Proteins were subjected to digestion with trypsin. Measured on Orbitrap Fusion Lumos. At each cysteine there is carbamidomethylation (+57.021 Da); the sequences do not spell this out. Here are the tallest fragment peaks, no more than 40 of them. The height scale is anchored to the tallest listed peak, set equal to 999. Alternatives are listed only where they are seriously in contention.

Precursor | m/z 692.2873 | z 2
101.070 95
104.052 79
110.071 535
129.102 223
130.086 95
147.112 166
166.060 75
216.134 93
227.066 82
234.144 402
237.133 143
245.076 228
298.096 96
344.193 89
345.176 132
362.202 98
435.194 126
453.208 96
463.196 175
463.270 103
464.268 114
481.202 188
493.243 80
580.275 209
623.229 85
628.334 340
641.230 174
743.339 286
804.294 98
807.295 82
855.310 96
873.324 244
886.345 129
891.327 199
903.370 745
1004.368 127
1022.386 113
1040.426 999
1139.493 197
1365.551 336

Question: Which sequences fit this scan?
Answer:
1. EDVHCYSMQSK, 99%

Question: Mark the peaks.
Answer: 147.112 -> y1 | 234.144 -> y2 | 362.202 -> y3 | 493.243 -> y4 | 580.275 -> y5 | 743.339 -> y6 | 903.370 -> y7 | 1040.426 -> y8 | 1139.493 -> y9 | 245.076 -> b2 | 481.202 -> b4 | 641.230 -> b5 | 804.294 -> b6 | 891.327 -> b7 | 129.102 -> y1-H2O | 130.086 -> y1-NH3 | 216.134 -> y2-H2O | 344.193 -> y3-H2O | 345.176 -> y3-NH3 | 886.345 -> y7-NH3 | 227.066 -> b2-H2O | 463.196 -> b4-H2O | 623.229 -> b5-H2O | 873.324 -> b7-H2O | 453.208 -> a4 | 237.133 -> int(VH) | 298.096 -> int(HC) | 101.070 -> imm. Q | 104.052 -> imm. M | 110.071 -> imm. H

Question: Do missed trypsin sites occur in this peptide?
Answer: Missed sites: 0.